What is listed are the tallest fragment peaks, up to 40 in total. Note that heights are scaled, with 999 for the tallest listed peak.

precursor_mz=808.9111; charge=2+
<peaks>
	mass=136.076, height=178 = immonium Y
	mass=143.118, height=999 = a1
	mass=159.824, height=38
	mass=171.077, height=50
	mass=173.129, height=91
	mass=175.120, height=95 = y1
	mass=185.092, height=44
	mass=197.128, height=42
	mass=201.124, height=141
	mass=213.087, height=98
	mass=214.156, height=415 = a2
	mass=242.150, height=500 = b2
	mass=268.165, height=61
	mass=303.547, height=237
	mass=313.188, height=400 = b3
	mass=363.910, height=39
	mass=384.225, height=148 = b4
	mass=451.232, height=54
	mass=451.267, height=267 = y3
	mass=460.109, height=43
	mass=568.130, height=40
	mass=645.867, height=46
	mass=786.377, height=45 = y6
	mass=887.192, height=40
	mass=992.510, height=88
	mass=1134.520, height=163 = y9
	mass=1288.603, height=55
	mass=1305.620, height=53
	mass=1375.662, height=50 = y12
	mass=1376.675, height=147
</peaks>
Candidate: (cam)-LAAAVSNFGYDLYR
Confidence: 70%
Other candidates: none

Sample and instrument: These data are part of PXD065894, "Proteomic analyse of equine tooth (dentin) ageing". Material from Equus caballus was analysed. Recorded for this sample: material: dentin. Protease: trypsin. MS used: Q Exactive HF.